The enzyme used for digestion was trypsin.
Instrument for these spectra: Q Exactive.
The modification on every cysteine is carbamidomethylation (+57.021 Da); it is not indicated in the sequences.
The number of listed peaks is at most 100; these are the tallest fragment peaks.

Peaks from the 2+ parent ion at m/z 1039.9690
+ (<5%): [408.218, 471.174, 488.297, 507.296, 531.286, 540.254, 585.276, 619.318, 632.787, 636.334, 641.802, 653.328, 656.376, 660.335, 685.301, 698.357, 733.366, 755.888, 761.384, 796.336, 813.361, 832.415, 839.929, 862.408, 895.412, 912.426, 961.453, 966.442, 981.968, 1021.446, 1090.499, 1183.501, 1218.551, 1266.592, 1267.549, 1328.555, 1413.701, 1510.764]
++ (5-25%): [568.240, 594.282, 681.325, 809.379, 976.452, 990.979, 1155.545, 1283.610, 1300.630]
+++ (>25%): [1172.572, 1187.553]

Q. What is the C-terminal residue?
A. Residue: lysine (K).

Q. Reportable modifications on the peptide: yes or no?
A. Yes. Modification(s): acetylation on the N-terminus and phosphorylation on S4.

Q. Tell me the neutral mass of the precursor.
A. 2077.923 Da, the result of (m/z minus 1.00728) times 2.

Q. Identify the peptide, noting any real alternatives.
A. (ac)-MEVS(ph)PLQPVNENMQVNK - 0.99

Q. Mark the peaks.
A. 568.240 -> b5-H3PO4; 619.318 -> y5; 681.325 -> b6-H3PO4; 685.301 -> int. PVNENM; 698.357 -> y12-H2O++; 733.366 -> y6; 755.888 -> y13++; 809.379 -> b7-H3PO4; 839.929 -> y15-H3PO4++; 862.408 -> y7; 976.452 -> y8; 990.979 -> precursor-H3PO4++; 1155.545 -> y10-NH3; 1172.572 -> y10; 1283.610 -> y11-NH3; 1300.630 -> y11; 1328.555 -> b11-H2O; 1413.701 -> y12; 1510.764 -> y13

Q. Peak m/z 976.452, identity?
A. m/z: 976.452 | Ion: y8 | Description: the last 8 residues (NENMQVNK), charge 1+